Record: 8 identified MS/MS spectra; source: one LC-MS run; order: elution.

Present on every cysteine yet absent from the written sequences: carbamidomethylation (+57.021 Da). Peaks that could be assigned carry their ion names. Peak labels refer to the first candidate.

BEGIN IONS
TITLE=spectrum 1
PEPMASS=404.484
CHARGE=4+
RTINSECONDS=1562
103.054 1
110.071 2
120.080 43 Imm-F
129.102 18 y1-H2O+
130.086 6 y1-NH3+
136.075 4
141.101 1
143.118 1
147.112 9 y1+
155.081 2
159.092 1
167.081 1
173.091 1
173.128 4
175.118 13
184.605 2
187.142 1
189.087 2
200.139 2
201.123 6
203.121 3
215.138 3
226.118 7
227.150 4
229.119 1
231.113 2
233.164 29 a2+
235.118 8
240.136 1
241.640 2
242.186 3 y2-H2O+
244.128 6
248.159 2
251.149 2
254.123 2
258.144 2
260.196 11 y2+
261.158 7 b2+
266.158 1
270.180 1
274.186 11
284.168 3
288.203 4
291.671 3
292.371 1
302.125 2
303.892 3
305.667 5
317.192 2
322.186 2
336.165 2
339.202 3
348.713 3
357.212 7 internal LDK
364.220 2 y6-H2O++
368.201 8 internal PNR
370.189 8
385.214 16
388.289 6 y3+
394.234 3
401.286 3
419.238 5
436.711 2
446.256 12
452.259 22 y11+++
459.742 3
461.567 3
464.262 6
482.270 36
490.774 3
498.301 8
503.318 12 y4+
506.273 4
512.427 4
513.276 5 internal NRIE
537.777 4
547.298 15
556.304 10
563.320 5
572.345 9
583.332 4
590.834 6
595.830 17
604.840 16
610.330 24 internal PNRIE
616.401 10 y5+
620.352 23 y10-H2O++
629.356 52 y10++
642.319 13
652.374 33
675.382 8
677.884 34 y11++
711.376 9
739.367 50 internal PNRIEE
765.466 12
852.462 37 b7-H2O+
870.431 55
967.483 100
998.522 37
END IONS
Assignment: IFPNRIEELDKLK
Match probability: 0.99
Explained intensity: 41%
Protein match: Uncharacterized protein (PPAR00522_LOCUS13675, A0A7S0YIY4)
Precursor neutral mass: 1613.907 Da

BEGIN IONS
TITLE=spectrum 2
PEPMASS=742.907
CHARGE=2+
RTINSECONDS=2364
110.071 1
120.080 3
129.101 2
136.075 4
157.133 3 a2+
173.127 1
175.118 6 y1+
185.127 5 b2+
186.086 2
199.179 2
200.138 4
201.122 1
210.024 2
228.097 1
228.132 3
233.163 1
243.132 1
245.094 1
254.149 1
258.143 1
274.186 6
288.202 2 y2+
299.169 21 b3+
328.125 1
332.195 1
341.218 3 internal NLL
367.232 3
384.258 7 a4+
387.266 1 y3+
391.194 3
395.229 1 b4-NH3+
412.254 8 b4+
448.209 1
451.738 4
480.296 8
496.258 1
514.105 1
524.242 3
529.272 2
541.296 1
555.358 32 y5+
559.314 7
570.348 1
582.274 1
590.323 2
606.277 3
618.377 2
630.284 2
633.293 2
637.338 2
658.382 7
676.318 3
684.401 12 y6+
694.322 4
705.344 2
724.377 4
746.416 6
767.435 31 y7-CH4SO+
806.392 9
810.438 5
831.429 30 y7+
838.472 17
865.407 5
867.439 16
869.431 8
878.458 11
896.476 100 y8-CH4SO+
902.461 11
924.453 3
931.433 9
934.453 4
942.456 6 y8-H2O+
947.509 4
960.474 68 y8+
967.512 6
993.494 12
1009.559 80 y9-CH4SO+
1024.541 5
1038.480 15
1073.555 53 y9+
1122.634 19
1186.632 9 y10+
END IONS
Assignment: LANLLEM[+15.9949]EPAVLR
Match probability: 0.99
Explained intensity: 63%
Protein match: Eukaryotic translation initiation factor 3 subunit L (PPAR00522_LOCUS1055, A0A7S0Y9T6)
Precursor neutral mass: 1483.799 Da

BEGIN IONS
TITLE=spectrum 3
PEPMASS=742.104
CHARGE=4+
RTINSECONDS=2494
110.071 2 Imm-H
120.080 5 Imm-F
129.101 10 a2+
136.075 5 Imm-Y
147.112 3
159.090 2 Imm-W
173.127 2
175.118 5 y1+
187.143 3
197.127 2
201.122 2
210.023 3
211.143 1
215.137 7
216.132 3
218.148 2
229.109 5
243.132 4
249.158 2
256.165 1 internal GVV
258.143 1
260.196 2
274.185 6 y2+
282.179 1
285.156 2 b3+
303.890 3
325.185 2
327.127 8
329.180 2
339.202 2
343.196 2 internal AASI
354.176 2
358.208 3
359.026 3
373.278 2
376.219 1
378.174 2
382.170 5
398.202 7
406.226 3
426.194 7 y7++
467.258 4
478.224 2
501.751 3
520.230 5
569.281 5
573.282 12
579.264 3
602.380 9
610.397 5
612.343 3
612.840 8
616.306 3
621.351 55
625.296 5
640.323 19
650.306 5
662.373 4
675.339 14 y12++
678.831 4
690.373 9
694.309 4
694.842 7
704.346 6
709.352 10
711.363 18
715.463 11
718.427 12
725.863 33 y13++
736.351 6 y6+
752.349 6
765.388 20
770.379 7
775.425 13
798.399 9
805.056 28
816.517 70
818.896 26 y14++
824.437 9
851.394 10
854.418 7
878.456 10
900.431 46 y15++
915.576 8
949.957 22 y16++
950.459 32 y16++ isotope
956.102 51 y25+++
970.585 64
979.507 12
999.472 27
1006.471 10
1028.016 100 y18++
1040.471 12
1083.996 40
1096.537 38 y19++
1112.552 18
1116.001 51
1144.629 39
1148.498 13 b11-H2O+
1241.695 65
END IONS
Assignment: VGQECEAHGVVYWTAASIRDDAFEVR
Match probability: 0.99
Explained intensity: 33%
Protein match: Uncharacterized protein (PPAR00522_LOCUS18889, A0A7S0VPD8)
Precursor neutral mass: 2964.387 Da

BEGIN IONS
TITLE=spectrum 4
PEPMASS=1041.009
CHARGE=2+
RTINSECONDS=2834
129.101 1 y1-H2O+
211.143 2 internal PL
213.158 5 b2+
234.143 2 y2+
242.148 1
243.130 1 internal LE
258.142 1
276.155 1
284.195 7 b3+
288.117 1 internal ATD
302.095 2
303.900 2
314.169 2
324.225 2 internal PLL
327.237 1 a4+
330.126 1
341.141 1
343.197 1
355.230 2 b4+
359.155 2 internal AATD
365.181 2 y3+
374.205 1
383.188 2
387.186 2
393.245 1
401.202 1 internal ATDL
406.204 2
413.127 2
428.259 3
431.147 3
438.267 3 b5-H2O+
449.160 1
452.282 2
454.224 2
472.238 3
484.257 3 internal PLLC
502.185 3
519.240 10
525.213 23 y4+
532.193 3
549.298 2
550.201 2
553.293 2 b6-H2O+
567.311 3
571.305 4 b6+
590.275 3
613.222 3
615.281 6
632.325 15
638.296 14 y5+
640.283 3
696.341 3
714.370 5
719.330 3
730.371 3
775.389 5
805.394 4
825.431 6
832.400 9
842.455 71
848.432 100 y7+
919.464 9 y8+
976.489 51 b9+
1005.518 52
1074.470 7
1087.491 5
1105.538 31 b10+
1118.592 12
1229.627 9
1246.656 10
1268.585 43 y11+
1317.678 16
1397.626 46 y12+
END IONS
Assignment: VLAATDLEYEGAPLLCMSK
Match probability: 0.99
Explained intensity: 53%
Protein match: HTH La-type RNA-binding domain-containing protein (PPAR00522_LOCUS3553, A0A7S0YBD1)
Precursor neutral mass: 2080.003 Da

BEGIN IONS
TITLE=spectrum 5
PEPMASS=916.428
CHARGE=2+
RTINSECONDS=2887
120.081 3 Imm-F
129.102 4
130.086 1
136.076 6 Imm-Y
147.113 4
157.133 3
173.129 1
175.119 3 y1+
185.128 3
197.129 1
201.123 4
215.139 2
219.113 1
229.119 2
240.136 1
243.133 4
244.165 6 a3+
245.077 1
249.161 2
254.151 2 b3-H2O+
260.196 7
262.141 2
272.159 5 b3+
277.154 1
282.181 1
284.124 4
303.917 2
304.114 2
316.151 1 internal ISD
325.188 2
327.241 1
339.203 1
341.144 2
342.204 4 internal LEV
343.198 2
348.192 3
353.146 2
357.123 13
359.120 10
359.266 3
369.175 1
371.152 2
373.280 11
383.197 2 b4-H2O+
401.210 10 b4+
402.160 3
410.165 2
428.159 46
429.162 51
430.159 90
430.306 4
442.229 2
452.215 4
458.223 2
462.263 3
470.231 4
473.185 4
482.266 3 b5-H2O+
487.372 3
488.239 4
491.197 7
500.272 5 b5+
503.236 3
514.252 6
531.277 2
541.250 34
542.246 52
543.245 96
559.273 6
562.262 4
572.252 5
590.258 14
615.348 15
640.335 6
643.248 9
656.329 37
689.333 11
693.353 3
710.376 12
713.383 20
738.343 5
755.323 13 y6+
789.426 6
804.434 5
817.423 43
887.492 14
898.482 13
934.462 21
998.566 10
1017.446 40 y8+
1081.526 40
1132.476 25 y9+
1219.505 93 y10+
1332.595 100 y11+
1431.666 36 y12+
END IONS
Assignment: SALEVISDVYSECGFR
Match probability: 0.99
Explained intensity: 30%
Protein match: Uncharacterized protein (PPAR00522_LOCUS6959, A0A7S0UVS8)
Precursor neutral mass: 1830.841 Da

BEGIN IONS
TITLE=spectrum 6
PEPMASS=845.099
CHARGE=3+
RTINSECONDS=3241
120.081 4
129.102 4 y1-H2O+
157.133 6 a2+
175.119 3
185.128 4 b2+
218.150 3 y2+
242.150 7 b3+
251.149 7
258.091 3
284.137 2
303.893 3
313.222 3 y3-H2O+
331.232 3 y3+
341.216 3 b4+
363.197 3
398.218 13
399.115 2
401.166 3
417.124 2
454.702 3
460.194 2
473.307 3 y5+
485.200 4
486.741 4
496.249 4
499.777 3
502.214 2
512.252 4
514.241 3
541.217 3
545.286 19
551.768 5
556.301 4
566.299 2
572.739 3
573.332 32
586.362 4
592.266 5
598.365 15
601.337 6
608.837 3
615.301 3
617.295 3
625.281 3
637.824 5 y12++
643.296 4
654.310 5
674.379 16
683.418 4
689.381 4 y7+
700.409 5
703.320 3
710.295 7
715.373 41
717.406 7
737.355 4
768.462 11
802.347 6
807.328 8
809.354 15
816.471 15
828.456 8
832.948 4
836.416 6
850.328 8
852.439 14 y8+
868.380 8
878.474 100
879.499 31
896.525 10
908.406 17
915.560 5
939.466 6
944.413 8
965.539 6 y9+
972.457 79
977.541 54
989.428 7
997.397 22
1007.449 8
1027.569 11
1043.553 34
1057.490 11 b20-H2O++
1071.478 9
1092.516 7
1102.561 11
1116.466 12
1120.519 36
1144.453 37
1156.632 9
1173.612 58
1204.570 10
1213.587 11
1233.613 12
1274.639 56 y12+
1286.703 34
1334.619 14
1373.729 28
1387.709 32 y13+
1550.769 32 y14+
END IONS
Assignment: ALGVEGDDILYIGDHIYTDAALAK
Match probability: 0.99
Explained intensity: 16%
Protein match: 5'-nucleotidase (PPAR00522_LOCUS22705, A0A7S0YRY2)
Precursor neutral mass: 2532.275 Da
Another precursor seems to contribute: AGNASLEEVVMAINLR/2 at m/z 843.94, with y1+ 175.119, y5+ 586.362, y6+ 717.406, y7+ 816.471, y11+ 1286.703

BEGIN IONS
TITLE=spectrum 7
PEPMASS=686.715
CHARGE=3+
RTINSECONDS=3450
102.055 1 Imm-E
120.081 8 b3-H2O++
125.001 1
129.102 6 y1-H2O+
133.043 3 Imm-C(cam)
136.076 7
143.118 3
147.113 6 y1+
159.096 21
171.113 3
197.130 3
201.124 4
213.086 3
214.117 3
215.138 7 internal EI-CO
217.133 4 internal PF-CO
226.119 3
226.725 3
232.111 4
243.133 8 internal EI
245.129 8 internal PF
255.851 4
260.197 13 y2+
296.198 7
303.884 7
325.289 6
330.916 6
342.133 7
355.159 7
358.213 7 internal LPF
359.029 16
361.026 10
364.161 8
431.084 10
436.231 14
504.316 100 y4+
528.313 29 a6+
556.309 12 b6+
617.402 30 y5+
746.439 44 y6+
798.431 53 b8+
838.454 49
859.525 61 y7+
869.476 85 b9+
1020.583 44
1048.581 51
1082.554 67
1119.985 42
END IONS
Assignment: KAGGEILEAACVIELPFLK
Match probability: 0.99
Explained intensity: 54%
Protein match: adenine phosphoribosyltransferase (PPAR00522_LOCUS13915, A0A7S0V746)
Precursor neutral mass: 2057.123 Da

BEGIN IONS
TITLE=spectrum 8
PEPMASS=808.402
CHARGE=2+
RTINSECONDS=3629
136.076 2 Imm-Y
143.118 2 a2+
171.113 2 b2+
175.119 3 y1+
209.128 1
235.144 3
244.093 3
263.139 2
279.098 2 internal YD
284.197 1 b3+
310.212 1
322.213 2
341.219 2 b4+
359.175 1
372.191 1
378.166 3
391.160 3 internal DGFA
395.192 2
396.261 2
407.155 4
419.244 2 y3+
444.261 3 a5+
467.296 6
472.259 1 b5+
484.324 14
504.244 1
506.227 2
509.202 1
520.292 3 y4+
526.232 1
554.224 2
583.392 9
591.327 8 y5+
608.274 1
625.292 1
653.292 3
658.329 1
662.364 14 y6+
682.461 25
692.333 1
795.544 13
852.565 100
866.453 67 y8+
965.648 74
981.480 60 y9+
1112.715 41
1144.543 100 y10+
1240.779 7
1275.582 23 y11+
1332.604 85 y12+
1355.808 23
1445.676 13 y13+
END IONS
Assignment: GLLGMYDGFAATLMR
Match probability: 0.99
Explained intensity: 53%
Protein match: Mitochondrial carrier protein (PPAR00522_LOCUS22736, A0A7S0VRJ7)
Precursor neutral mass: 1614.789 Da

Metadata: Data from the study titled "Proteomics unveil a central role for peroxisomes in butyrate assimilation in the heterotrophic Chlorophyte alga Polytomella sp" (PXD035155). Biological source: Polytomella sp. SAG 198.80. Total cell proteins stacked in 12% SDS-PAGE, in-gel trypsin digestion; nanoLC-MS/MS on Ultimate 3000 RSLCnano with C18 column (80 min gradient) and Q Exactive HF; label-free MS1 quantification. Sample details: strain: SAG 198.80; material: cells; medium: HAP medium with acetate (1 gC/L); time: exponential growth phase. Enzymatic digestion was performed using trypsin. MS used: Q Exactive HF.